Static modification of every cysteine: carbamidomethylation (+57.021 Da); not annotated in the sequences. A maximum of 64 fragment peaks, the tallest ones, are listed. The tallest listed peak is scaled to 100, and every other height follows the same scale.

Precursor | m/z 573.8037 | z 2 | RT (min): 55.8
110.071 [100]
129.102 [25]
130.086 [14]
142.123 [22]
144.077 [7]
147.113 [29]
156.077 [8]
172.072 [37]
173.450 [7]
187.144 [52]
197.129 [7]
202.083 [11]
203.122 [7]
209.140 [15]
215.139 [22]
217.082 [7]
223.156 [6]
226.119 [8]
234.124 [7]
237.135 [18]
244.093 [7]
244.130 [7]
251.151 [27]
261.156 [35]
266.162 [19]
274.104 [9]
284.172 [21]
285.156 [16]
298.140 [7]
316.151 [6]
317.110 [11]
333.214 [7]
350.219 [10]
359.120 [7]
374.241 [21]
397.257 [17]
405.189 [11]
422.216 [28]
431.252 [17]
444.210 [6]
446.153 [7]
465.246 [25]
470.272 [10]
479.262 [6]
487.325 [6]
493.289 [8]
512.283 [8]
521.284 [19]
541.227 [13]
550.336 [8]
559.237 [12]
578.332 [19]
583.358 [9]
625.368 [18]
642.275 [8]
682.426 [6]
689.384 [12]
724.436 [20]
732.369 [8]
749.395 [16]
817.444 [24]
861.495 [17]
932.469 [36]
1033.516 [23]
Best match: ITDGADSLINK (confident, 99%)
Elemental formula: C48H83N13O19
Theoretical neutral mass: 1145.5928 Da
Intensity explained: 34%
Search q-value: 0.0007
Organism: Fusobacterium nucleatum
Precursor neutral mass: 1145.593 Da
Matched peaks: 129.10 y1-H2O; 130.09 y1-NH3; 147.11 y1; 187.14 a2; 197.13 b2-H2O; 215.14 b2; 244.09 internal-DGA; 244.13 y2-NH3; 261.16 y2; 274.10 internal-TDG; 298.14 internal-DSL-H2O; 316.15 internal-DSL; 359.12 internal-DGAD; 374.24 y3; 487.33 y4; 642.28 b7-H2O; 689.38 y6; 817.44 y8; 932.47 y9; 1033.52 y10
Further peaks fit a co-eluting peptide: NGIHVIDLHK (2+, m/z 573.33): 172.07 b2; 284.17 y2; 285.16 b3; 397.26 y3; 422.22 b4; 512.28 y4; 521.28 b5; 625.37 y5; 724.44 y6; 749.40 b7; 861.50 y7

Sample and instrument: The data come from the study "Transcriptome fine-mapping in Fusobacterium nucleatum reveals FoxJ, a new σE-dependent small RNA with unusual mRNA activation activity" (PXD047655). Sample species: Fusobacterium nucleatum subsp. nucleatum ATCC 23726. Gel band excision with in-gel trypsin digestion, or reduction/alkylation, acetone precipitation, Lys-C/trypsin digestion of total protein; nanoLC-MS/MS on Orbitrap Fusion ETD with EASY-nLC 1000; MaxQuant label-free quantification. The sample: strain: ATCC 23726; material: cells; genome: NZ_CP028109.1. The digest was prepared with trypsin. Fragmentation by HCD; spectra measured on Orbitrap Fusion.